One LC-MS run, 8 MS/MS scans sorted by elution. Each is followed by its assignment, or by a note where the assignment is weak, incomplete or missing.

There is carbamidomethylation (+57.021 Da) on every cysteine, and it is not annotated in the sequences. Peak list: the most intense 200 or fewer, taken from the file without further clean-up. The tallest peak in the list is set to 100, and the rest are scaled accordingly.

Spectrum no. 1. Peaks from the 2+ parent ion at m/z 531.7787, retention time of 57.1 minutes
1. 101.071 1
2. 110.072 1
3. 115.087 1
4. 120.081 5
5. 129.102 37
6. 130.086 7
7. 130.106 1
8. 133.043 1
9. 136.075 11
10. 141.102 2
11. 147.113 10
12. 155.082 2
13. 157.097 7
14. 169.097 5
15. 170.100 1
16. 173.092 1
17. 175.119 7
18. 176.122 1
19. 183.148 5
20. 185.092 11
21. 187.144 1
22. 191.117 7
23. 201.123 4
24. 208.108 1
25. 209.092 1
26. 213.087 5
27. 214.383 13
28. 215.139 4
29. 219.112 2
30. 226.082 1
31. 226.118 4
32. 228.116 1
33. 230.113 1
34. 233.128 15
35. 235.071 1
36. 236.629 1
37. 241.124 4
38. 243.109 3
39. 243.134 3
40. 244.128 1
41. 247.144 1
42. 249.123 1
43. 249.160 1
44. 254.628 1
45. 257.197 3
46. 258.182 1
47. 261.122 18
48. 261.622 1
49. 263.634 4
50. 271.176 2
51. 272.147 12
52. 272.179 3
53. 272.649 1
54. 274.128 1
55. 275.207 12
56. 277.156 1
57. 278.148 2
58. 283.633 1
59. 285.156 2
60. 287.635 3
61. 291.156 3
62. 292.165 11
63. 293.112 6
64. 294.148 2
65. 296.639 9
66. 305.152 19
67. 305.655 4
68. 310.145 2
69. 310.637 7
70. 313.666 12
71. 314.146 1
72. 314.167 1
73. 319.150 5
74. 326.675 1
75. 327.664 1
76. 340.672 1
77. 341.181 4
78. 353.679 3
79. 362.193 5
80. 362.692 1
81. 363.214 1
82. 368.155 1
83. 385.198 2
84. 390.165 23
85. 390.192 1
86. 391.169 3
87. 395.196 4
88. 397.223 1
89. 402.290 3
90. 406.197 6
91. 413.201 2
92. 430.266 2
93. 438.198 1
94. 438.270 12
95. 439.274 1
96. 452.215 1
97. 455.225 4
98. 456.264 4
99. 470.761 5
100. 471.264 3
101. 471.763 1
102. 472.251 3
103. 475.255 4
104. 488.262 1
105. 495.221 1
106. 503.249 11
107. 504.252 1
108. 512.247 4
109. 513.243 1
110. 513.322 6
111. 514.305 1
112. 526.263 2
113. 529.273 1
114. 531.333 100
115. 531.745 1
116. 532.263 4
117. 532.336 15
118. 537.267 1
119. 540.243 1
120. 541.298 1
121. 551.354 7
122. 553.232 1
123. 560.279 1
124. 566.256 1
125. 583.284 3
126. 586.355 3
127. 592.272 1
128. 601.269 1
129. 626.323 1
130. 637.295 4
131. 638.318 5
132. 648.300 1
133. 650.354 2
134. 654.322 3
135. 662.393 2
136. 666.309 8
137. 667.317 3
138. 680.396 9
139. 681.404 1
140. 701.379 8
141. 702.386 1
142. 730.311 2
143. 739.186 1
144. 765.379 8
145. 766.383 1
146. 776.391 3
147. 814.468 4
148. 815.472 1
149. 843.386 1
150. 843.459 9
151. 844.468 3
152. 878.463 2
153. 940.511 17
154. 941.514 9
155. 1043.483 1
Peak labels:
m/z 129.102: y1-H2O
m/z 130.086: y1-NH3
m/z 130.106: y1-H2O iso1
m/z 147.113: y1
m/z 157.097: a2
m/z 185.092: b2
m/z 294.148: y2
m/z 395.196: y3
m/z 413.201: b4
m/z 430.266: y4-CH4SO
m/z 452.215: b5-H2O
m/z 456.264: y9-CH4SO++
m/z 488.262: y9++
m/z 586.355: y6-CH4SO
m/z 650.354: y6
m/z 701.379: y7-CH4SO
m/z 702.386: y7-CH4SO iso1
m/z 765.379: y7
m/z 766.383: y7 iso1
m/z 814.468: y8-CH4SO
m/z 815.472: y8-CH4SO iso1
m/z 878.463: y8
ID: SPIDGVVTM(+15.99)K (confidence 0.90)
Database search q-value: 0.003

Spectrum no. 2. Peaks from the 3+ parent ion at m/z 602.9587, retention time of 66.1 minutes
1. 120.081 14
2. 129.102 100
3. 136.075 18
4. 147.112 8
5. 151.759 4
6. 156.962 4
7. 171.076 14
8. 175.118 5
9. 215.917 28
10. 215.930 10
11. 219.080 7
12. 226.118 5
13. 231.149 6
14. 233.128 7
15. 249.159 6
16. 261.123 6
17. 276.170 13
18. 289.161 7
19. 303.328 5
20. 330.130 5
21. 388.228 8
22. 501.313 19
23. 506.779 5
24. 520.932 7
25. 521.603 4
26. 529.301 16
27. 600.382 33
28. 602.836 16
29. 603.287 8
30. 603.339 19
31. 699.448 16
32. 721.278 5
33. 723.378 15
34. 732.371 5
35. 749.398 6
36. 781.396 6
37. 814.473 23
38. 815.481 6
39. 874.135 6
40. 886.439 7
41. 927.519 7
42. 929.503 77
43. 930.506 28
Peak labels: no assignments
ID: no peptide assigned

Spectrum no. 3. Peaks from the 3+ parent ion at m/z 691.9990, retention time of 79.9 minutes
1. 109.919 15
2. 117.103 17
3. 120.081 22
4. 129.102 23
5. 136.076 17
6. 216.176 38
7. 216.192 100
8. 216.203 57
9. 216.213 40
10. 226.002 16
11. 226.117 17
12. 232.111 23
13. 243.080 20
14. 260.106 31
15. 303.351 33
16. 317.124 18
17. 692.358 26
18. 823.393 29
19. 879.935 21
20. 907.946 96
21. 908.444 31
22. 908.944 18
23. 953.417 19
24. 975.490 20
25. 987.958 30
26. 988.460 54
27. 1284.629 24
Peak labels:
m/z 129.102: y1-H2O
m/z 136.076: imm. Y
m/z 232.111: a2
m/z 260.106: b2
m/z 317.124: b3
m/z 907.946: y17++
m/z 908.444: y17++ iso1
m/z 908.944: y17++ iso2
m/z 975.490: y9
m/z 987.958: y18++
m/z 988.460: y18++ iso1
m/z 1284.629: y12
ID: VCGLCSITHAGAYTHGIEK (confidence 0.90)
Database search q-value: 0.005

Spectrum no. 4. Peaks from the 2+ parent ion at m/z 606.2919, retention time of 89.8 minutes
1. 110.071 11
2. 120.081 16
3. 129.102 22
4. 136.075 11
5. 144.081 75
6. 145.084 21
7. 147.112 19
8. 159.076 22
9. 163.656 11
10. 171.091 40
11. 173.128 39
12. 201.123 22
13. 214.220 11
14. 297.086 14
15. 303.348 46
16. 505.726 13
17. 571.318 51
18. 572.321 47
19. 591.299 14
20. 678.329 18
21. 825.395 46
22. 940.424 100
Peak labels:
m/z 120.081: imm. F
m/z 129.102: y1-H2O
m/z 147.112: y1
m/z 159.076: b2
m/z 591.299: y5
m/z 678.329: y6
m/z 825.395: y7
m/z 940.424: y8
ID: TGLDFSSDEIK (confidence 0.98)
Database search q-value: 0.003

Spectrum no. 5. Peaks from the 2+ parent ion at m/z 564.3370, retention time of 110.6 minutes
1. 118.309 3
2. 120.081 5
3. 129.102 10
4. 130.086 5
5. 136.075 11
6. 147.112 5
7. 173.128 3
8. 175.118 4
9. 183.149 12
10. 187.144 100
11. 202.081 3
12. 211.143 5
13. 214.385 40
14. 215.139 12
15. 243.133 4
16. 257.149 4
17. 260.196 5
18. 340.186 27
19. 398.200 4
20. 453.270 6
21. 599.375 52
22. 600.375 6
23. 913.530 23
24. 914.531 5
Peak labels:
m/z 129.102: y1-H2O
m/z 130.086: y1-NH3
m/z 147.112: y1
m/z 183.149: int IP-CO
m/z 187.144: a2
m/z 202.081: int NS
m/z 211.143: int IP
m/z 215.139: b2
m/z 243.133: int LE
m/z 260.196: y2
m/z 340.186: int PLE
m/z 398.200: b4-H2O
m/z 453.270: int IPLE
m/z 599.375: y5
m/z 600.375: y5 iso1
m/z 913.530: y8
m/z 914.531: y8 iso1
ID: TINSIPLEIK (confidence 0.85)
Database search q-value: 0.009

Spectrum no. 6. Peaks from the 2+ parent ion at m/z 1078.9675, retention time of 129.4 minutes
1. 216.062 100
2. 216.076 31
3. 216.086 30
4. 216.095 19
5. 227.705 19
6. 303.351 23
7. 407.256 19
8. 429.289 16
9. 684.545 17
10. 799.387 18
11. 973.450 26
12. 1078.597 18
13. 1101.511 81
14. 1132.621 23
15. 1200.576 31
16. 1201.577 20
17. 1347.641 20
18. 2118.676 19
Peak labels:
m/z 799.387: y5
m/z 973.450: y7
m/z 1101.511: y8
m/z 1200.576: y9
m/z 1201.577: y9 iso1
m/z 1347.641: y10
ID: ETDTM(+15.99)DTFVQSSWYQFR (confidence 0.90)
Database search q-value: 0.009

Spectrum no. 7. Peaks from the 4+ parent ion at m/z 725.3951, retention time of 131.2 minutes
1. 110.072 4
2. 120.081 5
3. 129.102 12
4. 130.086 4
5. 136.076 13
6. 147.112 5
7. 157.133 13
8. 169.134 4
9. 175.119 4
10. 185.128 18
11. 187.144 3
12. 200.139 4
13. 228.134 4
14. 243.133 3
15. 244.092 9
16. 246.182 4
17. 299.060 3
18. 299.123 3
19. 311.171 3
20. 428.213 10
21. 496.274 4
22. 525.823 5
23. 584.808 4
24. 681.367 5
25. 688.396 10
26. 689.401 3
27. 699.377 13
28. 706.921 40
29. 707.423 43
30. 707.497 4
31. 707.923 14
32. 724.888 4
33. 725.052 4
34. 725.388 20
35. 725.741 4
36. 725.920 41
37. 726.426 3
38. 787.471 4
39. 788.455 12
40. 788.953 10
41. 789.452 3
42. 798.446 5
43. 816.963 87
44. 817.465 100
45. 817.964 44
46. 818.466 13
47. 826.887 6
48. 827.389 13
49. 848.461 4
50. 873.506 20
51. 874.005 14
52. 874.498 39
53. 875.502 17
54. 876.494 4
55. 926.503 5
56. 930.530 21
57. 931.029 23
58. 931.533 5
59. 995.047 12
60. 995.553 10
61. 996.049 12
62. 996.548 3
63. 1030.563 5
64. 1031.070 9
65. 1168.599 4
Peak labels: no assignments
ID: unknown

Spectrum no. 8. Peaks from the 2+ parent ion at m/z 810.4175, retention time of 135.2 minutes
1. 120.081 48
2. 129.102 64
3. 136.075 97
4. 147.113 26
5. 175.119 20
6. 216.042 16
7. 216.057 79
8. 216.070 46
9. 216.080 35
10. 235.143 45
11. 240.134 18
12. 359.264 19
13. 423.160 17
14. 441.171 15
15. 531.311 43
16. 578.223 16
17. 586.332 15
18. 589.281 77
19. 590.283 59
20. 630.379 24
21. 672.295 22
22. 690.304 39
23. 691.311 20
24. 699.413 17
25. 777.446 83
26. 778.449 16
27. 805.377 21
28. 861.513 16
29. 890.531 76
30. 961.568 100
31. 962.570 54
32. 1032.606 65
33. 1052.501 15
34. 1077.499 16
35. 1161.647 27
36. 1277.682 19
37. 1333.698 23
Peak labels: no assignments
ID: no reliable match

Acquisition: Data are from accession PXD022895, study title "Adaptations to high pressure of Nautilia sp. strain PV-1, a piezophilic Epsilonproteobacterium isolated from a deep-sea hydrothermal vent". Sample from Nautilia sp. PV-1. Digestion of the proteins employed trypsin. For these measurements the instrument was Q Exactive HF.